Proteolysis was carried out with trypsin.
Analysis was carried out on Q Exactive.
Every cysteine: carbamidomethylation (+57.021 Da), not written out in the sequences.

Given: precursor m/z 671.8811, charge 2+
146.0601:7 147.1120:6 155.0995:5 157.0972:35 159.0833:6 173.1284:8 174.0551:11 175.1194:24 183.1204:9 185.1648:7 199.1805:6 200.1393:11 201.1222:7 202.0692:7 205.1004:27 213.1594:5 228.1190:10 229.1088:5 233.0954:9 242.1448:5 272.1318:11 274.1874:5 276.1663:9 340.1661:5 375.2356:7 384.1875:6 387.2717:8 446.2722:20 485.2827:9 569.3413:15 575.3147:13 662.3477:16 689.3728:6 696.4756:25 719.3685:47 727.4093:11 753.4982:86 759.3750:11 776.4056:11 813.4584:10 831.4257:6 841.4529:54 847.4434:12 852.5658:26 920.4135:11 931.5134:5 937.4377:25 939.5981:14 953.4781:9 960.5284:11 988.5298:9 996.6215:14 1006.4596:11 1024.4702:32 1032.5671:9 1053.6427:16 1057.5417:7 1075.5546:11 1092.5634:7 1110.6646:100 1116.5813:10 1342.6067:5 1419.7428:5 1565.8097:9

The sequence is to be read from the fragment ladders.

The precursor's neutral mass is 1341.748 Da, given m/z 671.8811 and charge 2+.

y series, C-terminal end first, starting from the mass of water plus a proton (19.018):
y1 175.1194: +156.1016 = R
y2 274.1874: +99.0680 = V
y3 387.2717: +113.0843 = L/I
y? 696.4756: +309.2039 = an unassigned stretch
y? 753.4982: +57.0226 = G
y? 852.5658: +99.0676 = V
y? 939.5981: +87.0323 = S
y? 996.6215: +57.0234 = G
y? 1053.6427: +57.0212 = G
y? 1110.6646: +57.0219 = G
Last y -> MH+ (whole peptide): 232.09 = a gap that fits M + T (order open)

Combined: (232.09 Da)GGGSVG(309.2039 Da)LVR. These steps give only the mass of each gap. Read L as L or I.

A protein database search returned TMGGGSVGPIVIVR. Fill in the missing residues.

232.09 = TM (calculated 232.088)
309.2039 = PIV (calculated 309.205)
Total: 1341.744 Da calculated, 1341.748 Da from the precursor.

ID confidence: 0.99
Annotation:
* 175.12 = y1
* 274.19 = y2
* 387.27 = y3
* 696.48 = y6
* 753.50 = y7
* 852.57 = y8
* 939.60 = y9
* 996.62 = y10
* 1053.64 = y11
* 1110.66 = y12
* 233.10 = b2
* 205.10 = a2